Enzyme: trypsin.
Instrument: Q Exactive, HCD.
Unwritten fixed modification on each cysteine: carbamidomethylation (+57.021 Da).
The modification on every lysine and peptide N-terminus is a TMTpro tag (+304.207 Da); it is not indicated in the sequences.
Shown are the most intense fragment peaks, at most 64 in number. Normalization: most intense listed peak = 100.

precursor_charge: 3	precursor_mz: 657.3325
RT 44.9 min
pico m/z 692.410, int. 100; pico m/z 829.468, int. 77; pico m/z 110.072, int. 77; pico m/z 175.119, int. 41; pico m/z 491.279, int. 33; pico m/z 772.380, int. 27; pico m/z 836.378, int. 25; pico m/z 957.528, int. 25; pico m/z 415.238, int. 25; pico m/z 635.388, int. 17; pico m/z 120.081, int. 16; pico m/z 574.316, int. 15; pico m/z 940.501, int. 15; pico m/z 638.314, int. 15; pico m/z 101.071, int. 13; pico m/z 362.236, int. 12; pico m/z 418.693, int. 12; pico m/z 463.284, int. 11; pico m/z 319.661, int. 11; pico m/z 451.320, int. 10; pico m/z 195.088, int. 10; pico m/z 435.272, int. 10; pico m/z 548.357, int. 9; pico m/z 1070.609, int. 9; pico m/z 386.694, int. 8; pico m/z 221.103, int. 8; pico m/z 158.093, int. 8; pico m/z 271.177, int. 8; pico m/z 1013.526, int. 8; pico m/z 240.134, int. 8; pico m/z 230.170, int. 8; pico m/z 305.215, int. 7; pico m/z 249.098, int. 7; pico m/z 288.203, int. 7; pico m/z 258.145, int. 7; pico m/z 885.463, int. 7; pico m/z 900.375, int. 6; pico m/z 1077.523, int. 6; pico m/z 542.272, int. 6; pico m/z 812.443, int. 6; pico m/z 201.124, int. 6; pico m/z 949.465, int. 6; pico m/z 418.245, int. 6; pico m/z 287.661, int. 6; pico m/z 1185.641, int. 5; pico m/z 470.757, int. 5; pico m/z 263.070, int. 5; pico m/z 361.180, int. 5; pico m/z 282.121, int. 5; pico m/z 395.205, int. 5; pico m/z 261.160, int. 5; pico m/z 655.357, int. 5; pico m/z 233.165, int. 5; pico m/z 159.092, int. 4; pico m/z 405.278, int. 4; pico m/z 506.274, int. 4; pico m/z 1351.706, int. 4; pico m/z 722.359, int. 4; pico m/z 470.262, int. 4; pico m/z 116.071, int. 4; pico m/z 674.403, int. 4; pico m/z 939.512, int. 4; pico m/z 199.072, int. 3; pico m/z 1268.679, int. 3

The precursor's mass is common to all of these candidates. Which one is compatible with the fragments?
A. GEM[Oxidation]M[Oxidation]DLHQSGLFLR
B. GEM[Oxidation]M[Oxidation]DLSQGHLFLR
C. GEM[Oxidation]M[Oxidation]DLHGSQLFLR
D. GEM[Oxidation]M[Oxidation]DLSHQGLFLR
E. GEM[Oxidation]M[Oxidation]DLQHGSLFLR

Pick E, GEM[Oxidation]M[Oxidation]DLQHGSLFLR. Matched b and y ions by option: 12 for A, 11 for B, 11 for C, 11 for D and 15 for E.

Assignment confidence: confident
Fragment matches: imm Q (101.07); imm H (110.07); imm F (120.08); y1-NH3 (158.09); y1 (175.12); int. HG (195.09); int. SL (201.12); int. LF-CO (233.17); int. GSL-H2O (240.13); int. GSL (258.15); int. LF (261.16); int. M[Oxidation]D (263.07); y2-NH3 (271.18); int. HGS (282.12); y2 (288.20); intact tag (305.22); b1 (362.24); int. HGSL (395.21); y7++ (415.24); y3-NH3 (418.25); y3 (435.27); a2 (463.28); y8-H2O++ (470.26); y8-NH3++ (470.76); b2 (491.28); y4 (548.36); b3-CH4SO (574.32); y5 (635.39); b3 (638.31); y6-H2O (674.40); y6 (692.41); y7-NH3 (812.44); y7 (829.47); b5-CH4SO (836.38); b5 (900.38); y8-H2O (939.51); y8-NH3 (940.50); b6-CH4SO (949.47); y8 (957.53); y9 (1070.61); b7-CH4SO (1077.52); y10 (1185.64); y11-CH4SO (1268.68)